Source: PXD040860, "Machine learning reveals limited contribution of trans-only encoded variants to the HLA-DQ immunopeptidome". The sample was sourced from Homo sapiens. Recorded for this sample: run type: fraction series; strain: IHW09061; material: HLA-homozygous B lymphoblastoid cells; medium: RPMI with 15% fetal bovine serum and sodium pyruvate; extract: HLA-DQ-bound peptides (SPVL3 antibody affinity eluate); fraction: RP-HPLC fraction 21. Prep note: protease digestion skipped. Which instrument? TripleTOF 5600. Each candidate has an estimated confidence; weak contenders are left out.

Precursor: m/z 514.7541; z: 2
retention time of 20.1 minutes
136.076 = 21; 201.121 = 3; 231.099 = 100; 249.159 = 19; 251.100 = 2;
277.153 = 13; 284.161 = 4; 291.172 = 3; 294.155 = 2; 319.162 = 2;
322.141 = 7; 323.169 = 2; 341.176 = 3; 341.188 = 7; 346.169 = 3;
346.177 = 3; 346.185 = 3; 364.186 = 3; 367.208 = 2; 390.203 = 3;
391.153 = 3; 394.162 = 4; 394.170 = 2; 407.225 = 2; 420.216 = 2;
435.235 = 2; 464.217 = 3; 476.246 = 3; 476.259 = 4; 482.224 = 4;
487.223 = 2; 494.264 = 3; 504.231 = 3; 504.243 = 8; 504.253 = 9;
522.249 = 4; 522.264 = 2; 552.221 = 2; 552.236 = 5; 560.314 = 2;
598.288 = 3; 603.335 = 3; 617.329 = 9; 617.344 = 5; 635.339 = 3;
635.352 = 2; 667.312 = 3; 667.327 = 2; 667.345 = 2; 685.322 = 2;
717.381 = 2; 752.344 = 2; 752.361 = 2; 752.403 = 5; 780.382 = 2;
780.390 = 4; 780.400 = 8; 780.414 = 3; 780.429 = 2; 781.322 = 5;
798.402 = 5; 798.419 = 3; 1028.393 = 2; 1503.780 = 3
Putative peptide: LYSITGYPD (near certain)
Mods: none; Elemental formula: C48H69N9O16; Species: Homo sapiens; Neutral mass: 1027.494 Da
Assigned peaks:
* 136.076 = imm. Y
* 201.121 = internal SI
* 231.099 = y2
* 249.159 = a2
* 251.100 = internal YS
* 277.153 = b2
* 322.141 = internal TGY
* 346.177 = b3-H2O
* 364.186 = b3
* 394.162 = y3
* 552.236 = y5
* 560.314 = b5-H2O
* 617.329 = b6-H2O
* 635.339 = b6
* 752.344 = y7
* 780.390 = b7-H2O
* 798.402 = b7